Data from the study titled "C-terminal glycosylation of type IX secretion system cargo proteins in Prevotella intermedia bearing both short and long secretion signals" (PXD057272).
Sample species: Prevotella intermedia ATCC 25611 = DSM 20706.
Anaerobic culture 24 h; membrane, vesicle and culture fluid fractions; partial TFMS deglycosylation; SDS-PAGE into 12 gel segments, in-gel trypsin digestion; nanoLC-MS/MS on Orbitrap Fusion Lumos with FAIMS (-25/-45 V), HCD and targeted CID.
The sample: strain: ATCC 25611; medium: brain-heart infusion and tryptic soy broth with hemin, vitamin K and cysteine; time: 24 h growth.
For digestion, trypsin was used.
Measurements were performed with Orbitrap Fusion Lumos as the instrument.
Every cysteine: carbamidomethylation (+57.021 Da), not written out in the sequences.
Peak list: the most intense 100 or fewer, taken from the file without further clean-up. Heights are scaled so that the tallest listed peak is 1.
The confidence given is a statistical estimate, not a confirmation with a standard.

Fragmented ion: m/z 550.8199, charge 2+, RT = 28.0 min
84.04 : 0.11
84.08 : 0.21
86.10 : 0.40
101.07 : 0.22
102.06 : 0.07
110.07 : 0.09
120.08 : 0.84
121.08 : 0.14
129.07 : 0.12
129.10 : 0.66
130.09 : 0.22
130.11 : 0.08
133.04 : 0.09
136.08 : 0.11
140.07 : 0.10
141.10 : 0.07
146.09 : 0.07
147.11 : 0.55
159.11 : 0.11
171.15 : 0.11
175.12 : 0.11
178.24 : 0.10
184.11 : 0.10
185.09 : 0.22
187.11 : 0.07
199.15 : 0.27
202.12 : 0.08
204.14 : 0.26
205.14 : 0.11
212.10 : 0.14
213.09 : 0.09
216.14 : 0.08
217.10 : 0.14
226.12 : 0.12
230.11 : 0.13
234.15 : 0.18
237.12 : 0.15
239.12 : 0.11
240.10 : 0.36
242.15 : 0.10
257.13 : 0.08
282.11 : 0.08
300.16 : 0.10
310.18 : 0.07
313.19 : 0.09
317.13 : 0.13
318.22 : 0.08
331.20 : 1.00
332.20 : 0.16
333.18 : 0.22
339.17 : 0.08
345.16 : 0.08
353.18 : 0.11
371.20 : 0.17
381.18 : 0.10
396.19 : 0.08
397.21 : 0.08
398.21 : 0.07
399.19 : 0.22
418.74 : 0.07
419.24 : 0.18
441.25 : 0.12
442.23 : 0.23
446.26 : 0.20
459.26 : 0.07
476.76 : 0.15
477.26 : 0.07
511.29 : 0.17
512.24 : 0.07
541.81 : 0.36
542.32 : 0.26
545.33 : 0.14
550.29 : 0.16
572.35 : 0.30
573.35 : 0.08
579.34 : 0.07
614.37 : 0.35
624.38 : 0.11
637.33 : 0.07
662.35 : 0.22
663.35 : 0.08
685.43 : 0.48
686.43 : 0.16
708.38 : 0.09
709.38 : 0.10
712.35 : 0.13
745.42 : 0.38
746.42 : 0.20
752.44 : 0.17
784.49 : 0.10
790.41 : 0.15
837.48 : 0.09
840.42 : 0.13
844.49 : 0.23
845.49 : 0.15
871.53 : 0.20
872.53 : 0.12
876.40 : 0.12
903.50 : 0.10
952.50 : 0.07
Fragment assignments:
- 147.11: y1
- 234.15: y2
- 331.20: y3
- 459.26: y4
- 572.35: y5
- 685.43: y6
- 871.53: y8
- 230.11: b2
- 129.10: y1-H2O
- 130.09: y1-NH3
- 216.14: y2-H2O
- 313.19: y3-H2O
- 441.25: y4-H2O
- 442.23: y4-NH3
- 212.10: b2-H2O
- 213.09: b2-NH3
- 398.21: b4-H2O
- 399.19: b4-NH3
- 511.29: b5-H2O
- 624.38: b6-H2O
- 752.44: b7-H2O
- 101.07: a1
- 202.12: a2
- 542.32: precursor-NH3²⁺
- 84.04: immonium Q-NH3
- 84.08: immonium K-NH3
- 86.10: immonium L/I
- 130.11: y1-H2O 13C
- 332.20: y3 13C
- 573.35: y5 13C
- 686.43: y6 13C
- 872.53: y8 13C
Call: QTSVLLQPSK
Assignment confidence: almost certain, 99%
Modifications: none
Monoisotopic mass: 1099.6237 Da
Error: +1.4 ppm
Share of listed intensity explained: 42%
Backbone bonds with an ion: 7 of 9
Neutral mass: 1099.625 Da
Probably mixed in: FNGASIDYSK (2+, m/z 551.26): y3 397.21, y4 512.24, y6 712.35, y8 840.42